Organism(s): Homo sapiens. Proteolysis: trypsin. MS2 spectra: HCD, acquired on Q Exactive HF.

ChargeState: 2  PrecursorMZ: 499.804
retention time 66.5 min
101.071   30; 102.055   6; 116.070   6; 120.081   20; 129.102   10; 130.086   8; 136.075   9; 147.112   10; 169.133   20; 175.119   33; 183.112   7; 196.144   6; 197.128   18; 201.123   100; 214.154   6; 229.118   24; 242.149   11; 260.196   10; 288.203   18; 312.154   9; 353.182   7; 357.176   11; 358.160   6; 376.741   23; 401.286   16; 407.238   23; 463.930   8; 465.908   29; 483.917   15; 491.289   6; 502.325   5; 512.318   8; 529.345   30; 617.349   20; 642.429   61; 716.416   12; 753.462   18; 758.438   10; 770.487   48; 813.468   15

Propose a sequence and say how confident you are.
DLQLQILR 0.99

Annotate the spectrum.
* 101.071 = imm Q
* 175.119 = y1
* 201.123 = a2
* 214.154 = int(LQ-CO)
* 229.118 = b2
* 242.149 = int(LQ)
* 288.203 = y2
* 357.176 = b3
* 401.286 = y3
* 491.289 = p-NH3^2+
* 512.318 = y4-NH3
* 529.345 = y4
* 642.429 = y5
* 753.462 = y6-NH3
* 770.487 = y6

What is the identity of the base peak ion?
mz=201.123; ion=a2; description=the first 2 residues (DL), charge 1+, minus CO